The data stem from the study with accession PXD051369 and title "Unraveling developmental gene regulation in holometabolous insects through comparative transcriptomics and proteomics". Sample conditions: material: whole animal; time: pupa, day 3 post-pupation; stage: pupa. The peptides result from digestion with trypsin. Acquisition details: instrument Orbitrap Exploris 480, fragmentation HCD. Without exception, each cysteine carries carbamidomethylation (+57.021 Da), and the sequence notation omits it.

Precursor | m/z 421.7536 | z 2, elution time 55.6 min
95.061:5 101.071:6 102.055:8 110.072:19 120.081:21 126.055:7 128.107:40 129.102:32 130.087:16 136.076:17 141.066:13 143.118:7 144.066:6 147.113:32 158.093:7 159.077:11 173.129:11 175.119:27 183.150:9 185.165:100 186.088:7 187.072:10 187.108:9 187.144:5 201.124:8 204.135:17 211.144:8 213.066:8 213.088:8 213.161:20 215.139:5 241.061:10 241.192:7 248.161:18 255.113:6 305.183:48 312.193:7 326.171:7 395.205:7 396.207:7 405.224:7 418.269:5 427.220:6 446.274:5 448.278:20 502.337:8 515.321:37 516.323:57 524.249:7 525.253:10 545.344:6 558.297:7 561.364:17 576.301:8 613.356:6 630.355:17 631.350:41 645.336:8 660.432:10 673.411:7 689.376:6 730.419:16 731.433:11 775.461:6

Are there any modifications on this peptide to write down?
No, there is none to report.

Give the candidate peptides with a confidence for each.
LVDPITGK
P(correct): 99%
Competing matches: n/a

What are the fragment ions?
147.113 is y1, 204.135 is y2, 305.183 is y3, 418.269 is y4, 515.321 is y5, 213.161 is b2, 129.102 is y1-H2O, 130.087 is y1-NH3, 187.108 is y2-NH3, 201.124 is y4-NH3^2, 185.165 is a2, 312.193 is int(PIT), 326.171 is int(DPI), 427.220 is int(DPIT)